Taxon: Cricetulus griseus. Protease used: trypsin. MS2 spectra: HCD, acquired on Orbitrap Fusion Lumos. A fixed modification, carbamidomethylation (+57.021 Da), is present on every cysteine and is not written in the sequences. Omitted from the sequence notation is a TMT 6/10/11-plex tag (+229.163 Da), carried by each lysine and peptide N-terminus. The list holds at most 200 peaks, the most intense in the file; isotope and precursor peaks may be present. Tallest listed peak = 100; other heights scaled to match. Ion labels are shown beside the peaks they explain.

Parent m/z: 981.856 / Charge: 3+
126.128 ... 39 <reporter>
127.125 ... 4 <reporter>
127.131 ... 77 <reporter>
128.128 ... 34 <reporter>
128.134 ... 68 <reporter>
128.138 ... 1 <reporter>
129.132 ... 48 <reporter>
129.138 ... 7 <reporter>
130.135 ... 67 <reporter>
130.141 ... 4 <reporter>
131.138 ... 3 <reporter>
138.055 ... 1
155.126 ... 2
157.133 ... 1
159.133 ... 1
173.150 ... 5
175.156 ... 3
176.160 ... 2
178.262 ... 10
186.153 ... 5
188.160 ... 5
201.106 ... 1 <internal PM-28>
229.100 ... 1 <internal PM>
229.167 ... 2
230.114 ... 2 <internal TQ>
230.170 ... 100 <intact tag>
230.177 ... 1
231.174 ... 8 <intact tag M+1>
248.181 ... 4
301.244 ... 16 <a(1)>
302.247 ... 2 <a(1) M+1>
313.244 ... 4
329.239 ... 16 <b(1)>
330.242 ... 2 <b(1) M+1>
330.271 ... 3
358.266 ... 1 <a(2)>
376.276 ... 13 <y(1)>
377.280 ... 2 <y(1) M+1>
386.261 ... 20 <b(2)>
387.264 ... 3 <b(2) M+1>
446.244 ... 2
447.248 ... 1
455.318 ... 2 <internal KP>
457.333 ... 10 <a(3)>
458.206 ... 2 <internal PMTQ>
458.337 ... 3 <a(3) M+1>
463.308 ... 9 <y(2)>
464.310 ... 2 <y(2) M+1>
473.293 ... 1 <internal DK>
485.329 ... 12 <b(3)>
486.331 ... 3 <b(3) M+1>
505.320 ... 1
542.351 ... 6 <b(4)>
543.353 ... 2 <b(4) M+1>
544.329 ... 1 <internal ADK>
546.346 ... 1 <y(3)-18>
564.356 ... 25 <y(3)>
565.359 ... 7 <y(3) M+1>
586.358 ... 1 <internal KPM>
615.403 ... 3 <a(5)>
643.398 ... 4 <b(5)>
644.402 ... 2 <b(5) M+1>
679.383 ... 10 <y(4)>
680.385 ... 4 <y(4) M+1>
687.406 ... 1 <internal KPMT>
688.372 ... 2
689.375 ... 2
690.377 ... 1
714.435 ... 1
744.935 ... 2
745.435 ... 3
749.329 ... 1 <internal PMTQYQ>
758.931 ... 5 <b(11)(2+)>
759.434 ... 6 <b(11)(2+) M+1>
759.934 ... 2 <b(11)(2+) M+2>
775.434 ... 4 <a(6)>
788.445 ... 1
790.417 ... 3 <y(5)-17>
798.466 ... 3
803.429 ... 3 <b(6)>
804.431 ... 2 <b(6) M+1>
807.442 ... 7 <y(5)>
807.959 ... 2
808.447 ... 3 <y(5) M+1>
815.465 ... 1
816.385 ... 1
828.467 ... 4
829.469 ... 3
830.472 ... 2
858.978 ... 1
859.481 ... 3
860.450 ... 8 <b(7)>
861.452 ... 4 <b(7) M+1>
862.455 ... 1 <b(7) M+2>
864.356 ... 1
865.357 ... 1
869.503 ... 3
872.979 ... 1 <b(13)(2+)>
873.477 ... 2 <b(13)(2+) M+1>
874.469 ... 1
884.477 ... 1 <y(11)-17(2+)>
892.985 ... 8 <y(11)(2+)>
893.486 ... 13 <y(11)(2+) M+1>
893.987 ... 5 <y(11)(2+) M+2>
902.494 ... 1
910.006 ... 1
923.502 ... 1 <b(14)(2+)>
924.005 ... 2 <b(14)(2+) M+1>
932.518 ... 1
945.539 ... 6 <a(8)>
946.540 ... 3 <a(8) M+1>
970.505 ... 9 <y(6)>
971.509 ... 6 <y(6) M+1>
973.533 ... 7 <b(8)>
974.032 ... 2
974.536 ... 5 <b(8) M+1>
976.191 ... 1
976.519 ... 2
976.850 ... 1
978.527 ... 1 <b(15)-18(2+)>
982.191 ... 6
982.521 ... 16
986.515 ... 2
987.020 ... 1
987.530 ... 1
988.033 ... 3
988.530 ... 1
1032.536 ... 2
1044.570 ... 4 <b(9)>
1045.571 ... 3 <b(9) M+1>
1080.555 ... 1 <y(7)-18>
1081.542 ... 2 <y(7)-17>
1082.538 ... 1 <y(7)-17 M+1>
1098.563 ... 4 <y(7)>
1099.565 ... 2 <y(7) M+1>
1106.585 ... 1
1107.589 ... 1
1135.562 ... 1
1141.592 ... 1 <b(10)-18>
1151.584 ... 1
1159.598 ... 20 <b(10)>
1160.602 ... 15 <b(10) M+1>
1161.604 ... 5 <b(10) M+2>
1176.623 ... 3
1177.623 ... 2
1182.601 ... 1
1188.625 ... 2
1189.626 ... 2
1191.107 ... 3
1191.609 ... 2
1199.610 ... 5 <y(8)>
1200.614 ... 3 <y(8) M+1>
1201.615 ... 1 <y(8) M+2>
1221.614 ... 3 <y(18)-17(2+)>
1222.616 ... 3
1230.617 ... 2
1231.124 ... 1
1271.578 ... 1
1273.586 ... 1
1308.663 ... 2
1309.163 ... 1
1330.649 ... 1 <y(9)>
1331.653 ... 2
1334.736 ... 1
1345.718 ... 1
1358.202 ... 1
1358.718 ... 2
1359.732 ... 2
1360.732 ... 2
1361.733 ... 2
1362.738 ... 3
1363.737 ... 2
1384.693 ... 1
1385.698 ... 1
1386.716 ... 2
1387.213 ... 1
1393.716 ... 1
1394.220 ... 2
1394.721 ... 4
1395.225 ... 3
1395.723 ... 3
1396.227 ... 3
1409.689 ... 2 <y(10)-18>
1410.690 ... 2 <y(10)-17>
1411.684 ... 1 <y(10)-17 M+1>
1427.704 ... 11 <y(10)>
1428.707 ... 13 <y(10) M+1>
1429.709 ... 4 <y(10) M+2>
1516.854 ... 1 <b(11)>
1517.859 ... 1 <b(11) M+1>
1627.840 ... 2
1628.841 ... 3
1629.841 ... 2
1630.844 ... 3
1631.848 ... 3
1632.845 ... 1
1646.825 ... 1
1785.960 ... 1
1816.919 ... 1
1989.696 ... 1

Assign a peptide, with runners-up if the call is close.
{"VGVGTCGIADKPMTQYQDTSK": "99%"}

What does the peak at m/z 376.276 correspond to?
You are looking at y(1) at m/z 376.276, which corresponds to the last residue (K), charge 1+.

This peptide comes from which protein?
Survival of motor neuron-related-splicing factor 30 (Smndc1, G3ICI5), residues 209 to 229.